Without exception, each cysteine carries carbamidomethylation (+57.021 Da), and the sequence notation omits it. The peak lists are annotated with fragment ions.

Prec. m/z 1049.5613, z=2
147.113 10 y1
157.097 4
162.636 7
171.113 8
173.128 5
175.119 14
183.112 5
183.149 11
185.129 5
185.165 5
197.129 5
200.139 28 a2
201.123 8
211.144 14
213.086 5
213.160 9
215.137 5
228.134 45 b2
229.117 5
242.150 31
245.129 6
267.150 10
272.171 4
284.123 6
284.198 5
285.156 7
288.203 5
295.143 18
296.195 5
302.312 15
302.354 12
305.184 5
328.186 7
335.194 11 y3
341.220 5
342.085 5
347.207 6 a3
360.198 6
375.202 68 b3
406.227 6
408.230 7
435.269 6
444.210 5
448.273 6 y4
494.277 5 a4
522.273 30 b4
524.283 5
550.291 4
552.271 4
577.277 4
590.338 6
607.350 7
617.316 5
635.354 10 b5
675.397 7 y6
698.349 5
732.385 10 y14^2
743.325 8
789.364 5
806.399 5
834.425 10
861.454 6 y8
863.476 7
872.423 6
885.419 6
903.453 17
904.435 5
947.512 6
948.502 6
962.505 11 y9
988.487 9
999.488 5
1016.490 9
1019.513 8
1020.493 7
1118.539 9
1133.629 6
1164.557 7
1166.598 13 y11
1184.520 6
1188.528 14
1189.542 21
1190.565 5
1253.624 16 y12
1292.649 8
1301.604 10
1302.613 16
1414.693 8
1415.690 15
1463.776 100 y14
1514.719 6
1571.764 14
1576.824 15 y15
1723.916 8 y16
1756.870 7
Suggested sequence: NIFFLPISGFTGENLISTK
Match confidence: 99%
Mods: none
Theoretical neutral mass: 2097.1146 Da
Error: -3.1 ppm
Intensity explained: 40%
Backbone bonds with an ion: 12 of 18
Stretches of unproven order: N1-I2, P6-I7, G9-F10, G12-E13, N14-L15, S17-T18

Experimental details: Material from Giardia duodenalis assemblage B was analysed. Experimental condition: strain: WBC6; material: trophozoites; genotype: wild type (untransfected); medium: modified TYI-S-33. The digesting enzyme was trypsin. MS instrument: Q Exactive HF | fragmentation: HCD.